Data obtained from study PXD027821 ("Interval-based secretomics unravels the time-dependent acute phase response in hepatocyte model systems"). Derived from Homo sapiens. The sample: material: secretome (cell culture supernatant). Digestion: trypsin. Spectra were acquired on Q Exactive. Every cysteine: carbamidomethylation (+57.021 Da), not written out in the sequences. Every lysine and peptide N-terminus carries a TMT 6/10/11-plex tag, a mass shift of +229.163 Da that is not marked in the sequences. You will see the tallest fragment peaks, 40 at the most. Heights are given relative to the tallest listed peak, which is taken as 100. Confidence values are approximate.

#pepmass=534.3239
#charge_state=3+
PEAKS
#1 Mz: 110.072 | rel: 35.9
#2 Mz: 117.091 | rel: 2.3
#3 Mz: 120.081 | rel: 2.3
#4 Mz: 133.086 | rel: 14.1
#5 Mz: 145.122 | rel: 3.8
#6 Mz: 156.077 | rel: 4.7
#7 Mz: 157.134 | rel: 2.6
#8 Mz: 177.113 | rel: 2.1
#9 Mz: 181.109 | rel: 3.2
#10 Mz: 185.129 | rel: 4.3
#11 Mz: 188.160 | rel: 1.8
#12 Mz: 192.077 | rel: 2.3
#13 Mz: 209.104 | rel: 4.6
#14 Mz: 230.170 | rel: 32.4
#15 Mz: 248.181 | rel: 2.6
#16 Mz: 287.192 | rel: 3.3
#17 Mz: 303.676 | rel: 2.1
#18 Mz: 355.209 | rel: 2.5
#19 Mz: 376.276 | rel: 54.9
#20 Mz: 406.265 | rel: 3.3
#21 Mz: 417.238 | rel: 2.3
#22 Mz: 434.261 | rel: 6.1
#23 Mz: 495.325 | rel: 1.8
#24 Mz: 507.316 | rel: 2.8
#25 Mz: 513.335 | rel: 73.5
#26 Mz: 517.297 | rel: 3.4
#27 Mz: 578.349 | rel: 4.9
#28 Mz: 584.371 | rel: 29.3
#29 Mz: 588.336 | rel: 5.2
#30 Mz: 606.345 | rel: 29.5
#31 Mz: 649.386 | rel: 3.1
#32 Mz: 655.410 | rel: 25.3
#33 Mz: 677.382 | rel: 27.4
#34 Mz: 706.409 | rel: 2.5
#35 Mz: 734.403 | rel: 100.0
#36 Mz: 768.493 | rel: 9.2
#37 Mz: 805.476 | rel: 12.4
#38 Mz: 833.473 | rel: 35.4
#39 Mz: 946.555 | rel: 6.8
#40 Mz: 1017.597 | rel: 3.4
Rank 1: GFTAAGVLAAHK
Confidence in the match: high, 99%
Elemental formula: C68[13C]8H123N17[15N]2O18 | Error: -0.2 ppm | Share of listed intensity explained: 93% | Cleavages seen: 10 of 11 | Protein match: Pyrroline-5-carboxylate reductase 1, mitochondrial (PYCR1, P32322) | Residues: 18-29 | Protein's organism: Homo sapiens | Order not fixed by the main ion series: T3-A4
What each peak is:
- 376.276: y1
- 513.335: y2
- 584.371: y3
- 655.410: y4
- 768.493: y5
- 287.192: b1
- 434.261: b2
- 606.345: b4
- 677.382: b5
- 734.403: b6
- 833.473: b7
- 946.555: b8
- 1017.597: b9
- 495.325: y2-H2O
- 517.297: b3-H2O
- 588.336: b4-H2O
- 406.265: a2
- 507.316: a3
- 578.349: a4
- 649.386: a5
- 706.409: a6
- 805.476: a7
- 157.134: int(LA-CO)
- 181.109: int(AH-CO)
- 185.129: int(LA)
- 209.104: int(AH)
- 110.072: H immonium
- 120.081: F immonium
- 230.170: cleaved tag